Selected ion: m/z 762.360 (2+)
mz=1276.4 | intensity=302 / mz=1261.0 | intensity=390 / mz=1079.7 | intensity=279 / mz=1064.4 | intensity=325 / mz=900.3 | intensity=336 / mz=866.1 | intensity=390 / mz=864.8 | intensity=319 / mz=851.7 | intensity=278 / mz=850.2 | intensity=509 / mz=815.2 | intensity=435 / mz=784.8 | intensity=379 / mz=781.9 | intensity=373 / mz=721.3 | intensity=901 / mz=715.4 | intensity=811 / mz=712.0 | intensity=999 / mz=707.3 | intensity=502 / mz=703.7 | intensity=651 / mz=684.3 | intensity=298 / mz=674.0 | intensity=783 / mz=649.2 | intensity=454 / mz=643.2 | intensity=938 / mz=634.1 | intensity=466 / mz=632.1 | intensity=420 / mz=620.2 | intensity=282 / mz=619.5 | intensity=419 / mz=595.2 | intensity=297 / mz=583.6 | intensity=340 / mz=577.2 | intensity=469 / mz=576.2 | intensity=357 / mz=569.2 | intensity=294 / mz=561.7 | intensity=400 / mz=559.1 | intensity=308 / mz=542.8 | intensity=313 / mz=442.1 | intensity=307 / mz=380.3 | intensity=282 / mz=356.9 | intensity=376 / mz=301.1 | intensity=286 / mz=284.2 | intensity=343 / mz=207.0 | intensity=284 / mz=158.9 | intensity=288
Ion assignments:
284.2 → y2 +HK
707.3 → y5 +EFF
569.2 → y9++
158.9 → b2 +SA
595.2 → y10-H2O++
Plausible peptides:
- SATGAENSVEFFHK: 90%
PTMs: none | Share of listed intensity explained: 10% | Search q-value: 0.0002 | Protein match: Pentapeptide repeat (Tery_0271, Q119S0) | Order not fixed by the main ion series: S1-A2, T3-A5, E6-V9, E10-F12, H13-K14

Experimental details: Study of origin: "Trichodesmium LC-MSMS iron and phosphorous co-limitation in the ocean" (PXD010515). The sample material stems from Trichodesmium erythraeum IMS101. Sample details: strain: IMS101. Cleaved with trypsin. Mass spectrometer: Orbitrap Fusion. Fragment masses are of low resolution, good to about 0.5 m/z.